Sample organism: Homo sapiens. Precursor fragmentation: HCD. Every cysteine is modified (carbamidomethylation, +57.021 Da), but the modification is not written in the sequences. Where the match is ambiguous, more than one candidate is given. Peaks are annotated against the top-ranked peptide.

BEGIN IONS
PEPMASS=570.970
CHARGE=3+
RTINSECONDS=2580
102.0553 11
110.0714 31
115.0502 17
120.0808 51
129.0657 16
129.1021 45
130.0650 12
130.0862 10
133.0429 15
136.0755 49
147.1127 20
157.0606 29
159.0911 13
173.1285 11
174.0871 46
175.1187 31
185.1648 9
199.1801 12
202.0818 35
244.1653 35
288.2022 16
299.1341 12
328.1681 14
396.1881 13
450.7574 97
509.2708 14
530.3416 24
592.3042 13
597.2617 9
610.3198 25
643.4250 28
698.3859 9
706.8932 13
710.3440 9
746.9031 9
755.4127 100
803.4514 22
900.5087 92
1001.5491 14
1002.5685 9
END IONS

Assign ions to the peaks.
  530.3416 y4
  643.4250 y5 +L
  803.4514 y6 +C
  900.5087 y7 +P
  450.7574 y7^2
  1001.5491 y8 +T
  706.8932 y12^2
  755.4127 y13^2 +P
  202.0818 b2 +NS
  299.1341 b3 +P
  396.1881 b4 +P
  597.2617 b6 +NS
  710.3440 b7 +L
  115.0502 y1-H2O
  746.9031 y13-NH3^2
  174.0871 a2
  509.2708 internal PPNSL
  610.3198 internal PPNSLT
  133.0429 immonium C(cam)

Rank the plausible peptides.
NSPPNSLTPCLKIRN, probability 99%

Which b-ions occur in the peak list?
b2, b3, b4, b6 and b7.